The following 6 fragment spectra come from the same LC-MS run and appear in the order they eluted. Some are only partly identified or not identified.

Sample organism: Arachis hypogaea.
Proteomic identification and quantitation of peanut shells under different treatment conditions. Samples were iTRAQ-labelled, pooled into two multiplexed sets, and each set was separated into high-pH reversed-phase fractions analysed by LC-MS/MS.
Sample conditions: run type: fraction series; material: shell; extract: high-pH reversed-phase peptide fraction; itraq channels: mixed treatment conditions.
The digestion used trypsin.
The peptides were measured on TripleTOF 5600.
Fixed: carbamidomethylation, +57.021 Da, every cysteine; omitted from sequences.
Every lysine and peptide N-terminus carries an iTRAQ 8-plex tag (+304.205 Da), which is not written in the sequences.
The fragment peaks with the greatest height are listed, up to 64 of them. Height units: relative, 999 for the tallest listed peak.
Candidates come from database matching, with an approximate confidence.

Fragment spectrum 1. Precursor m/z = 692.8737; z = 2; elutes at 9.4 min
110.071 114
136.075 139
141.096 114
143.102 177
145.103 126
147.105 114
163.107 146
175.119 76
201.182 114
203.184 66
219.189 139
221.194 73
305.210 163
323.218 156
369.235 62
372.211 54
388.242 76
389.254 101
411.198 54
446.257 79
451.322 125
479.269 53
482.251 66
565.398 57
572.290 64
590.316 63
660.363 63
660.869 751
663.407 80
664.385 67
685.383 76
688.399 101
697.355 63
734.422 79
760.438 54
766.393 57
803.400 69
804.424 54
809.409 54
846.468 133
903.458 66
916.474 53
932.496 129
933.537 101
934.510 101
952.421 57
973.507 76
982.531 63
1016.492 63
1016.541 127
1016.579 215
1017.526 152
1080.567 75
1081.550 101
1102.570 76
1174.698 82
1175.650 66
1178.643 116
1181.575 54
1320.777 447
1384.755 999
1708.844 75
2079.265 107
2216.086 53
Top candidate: M(ox)SSAVAEITR, probable
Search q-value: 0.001
Fragment ions: 175.12: y(1) | 389.25: y(3) | 688.40: y(6) | 846.47: y(8) | 697.36: b(4) | 916.47: y(9)-NH3 | 932.50: b(7)-CH4SO | 305.21: whole tag

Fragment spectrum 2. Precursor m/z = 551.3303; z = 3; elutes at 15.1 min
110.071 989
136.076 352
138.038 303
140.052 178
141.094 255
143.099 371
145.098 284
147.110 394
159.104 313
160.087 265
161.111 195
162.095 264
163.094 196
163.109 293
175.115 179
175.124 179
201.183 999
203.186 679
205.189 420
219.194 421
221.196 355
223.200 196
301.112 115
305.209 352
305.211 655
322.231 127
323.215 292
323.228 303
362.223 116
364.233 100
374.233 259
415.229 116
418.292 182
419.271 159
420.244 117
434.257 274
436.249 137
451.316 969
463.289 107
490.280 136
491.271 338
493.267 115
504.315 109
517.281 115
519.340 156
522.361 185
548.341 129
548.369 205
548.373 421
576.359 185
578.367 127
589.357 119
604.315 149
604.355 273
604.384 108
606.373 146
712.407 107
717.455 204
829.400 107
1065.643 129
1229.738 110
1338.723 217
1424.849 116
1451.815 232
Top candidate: DARGTLDPAK, likely or EGLLINGEAK, unlikely
Fragment ions (top candidate): 451.32: y(1) | 522.36: y(2) | 420.24: b(1) | 491.27: b(2) | 517.28: b(7)++ | 463.29: a(2) | 305.21: whole tag

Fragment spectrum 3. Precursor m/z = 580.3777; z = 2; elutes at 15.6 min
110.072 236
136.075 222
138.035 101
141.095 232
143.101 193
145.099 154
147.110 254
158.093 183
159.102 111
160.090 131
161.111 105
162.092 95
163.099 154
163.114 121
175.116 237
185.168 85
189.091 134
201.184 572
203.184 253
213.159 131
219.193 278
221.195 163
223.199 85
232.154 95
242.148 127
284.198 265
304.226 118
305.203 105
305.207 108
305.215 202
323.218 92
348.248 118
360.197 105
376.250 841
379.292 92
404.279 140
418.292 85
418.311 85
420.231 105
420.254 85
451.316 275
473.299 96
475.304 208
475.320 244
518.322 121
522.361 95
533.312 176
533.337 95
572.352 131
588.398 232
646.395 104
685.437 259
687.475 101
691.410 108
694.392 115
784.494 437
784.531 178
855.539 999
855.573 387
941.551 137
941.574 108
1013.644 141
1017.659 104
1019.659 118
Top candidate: AVIVLQGR, confident
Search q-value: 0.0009
Fragment ions: 175.12: y(1) | 360.20: y(3) | 572.35: y(5) | 685.44: y(6) | 784.49: y(7) | 376.25: b(1) | 475.32: b(2) | 588.40: b(3) | 687.48: b(4) | 158.09: y(1)-NH3 | 348.25: a(1) | 305.22: whole tag

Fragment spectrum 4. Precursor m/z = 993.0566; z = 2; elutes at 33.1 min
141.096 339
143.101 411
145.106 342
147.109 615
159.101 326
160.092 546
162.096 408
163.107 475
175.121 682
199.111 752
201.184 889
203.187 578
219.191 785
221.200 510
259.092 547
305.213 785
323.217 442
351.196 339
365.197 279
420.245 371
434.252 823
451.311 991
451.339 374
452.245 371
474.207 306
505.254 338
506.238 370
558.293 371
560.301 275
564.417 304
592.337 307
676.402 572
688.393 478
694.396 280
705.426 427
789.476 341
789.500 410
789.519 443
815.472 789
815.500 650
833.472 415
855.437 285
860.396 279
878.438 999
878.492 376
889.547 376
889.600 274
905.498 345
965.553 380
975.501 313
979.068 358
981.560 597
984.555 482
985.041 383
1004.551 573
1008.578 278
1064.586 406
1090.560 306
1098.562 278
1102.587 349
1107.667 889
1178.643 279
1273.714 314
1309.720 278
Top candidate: ELESDPDLAFLK, probable
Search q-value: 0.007
Fragment ions: 451.31: y(1) | 1107.67: y(7) | 1309.72: y(9) | 434.25: b(1) | 878.44: b(5) | 975.50: b(6) | 305.21: whole tag

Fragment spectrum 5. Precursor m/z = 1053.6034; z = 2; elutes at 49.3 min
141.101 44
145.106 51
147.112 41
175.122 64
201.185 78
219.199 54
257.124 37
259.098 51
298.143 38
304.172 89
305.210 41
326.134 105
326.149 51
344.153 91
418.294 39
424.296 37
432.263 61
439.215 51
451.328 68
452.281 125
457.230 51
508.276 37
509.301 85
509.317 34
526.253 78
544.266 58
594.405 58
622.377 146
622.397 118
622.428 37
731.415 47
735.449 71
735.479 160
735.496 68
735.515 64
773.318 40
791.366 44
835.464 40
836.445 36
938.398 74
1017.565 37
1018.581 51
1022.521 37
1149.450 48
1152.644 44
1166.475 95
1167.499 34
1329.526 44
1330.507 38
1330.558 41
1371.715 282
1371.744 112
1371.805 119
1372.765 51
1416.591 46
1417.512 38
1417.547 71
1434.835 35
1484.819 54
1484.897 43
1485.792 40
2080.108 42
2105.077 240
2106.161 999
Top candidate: FGIIPQEPVLFEGTVR, probable
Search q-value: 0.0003
Fragment ions: 175.12: y(1) | 432.26: y(4) | 1017.57: y(9) | 1371.72: y(12) | 1484.82: y(13) | 452.28: b(1) | 509.30: b(2) | 622.38: b(3) | 735.48: b(4) | 544.27: y(5)-NH3 | 305.21: whole tag

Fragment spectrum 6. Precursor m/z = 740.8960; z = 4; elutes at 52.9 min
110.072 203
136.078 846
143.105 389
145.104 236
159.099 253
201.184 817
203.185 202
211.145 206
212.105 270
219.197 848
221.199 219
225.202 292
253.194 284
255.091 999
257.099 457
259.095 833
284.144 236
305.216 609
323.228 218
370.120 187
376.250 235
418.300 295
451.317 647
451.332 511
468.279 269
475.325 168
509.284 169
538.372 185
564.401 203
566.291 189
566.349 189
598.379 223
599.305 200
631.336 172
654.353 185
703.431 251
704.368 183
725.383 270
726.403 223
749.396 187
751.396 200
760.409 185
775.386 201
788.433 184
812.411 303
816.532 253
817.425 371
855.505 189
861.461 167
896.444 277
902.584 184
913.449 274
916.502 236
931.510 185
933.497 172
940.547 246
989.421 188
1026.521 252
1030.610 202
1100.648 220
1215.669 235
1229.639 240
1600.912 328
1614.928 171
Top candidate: YEGASTLYGPNTLSAYIQEFK, probable
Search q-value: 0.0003
Fragment ions: 451.32: y(1) | 598.38: y(2) | 855.51: y(4) | 468.28: b(1) | 654.35: b(3) | 725.38: b(4) | 812.41: b(5) | 913.45: b(6) | 1026.52: b(7) | 136.08: imm Y